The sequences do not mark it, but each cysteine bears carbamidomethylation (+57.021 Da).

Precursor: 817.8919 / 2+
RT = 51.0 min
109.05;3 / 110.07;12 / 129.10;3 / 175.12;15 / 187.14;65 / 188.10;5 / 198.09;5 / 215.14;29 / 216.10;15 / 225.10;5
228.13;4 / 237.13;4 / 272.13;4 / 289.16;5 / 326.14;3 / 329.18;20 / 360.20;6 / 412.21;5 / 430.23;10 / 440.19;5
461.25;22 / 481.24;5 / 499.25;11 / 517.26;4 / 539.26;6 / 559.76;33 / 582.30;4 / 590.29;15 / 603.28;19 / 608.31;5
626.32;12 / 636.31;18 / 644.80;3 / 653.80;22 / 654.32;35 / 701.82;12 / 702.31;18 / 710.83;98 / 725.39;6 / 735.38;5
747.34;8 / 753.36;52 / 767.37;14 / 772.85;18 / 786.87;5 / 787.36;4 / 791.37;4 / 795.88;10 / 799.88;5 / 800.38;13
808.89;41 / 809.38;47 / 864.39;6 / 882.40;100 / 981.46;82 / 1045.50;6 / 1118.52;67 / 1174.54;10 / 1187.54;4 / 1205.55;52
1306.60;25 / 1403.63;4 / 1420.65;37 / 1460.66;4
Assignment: TINTSHVEYETANR - 0.99
PTMs: none
Error: -0.2 ppm
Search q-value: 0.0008
Observed mass: 1633.769 Da
Order not fixed by the main ion series: E8-Y9
Identified fragments:
ion	m/z
y1	175.12
y2	289.16
y3	360.20
y4	461.25
y5	590.29
y7	882.40
y8	981.46
y9	1118.52
y9++	559.76
y10	1205.55
y10++	603.28
y11	1306.60
y11++	653.80
y12	1420.65
y12++	710.83
y13++	767.37
b2	215.14
b3	329.18
b4	430.23
b5	517.26
b6	654.32
b9	1045.50
b10	1174.54
b13	1460.66
y2-NH3	272.13
y7-H2O	864.39
y10-H2O	1187.54
y11-H2O++	644.80
y12-H2O++	701.82
y12-NH3++	702.31
b5-H2O	499.25
b6-H2O	636.31
b7-H2O	735.38
a2	187.14
a6	626.32
p-H2O++	808.89
p-NH3++	809.38
internal NT-CO	188.10
internal NT-H2O	198.09
internal NT	216.10
internal SH	225.10
internal IN	228.13
internal HV	237.13
internal TSH	326.14
internal NTSH	440.19
H immonium	110.07

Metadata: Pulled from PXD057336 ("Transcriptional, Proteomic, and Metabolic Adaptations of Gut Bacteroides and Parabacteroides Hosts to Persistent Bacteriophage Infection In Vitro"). The proteins had been digested by trypsin. Instrument: Orbitrap Exploris 480; fragmentation: HCD.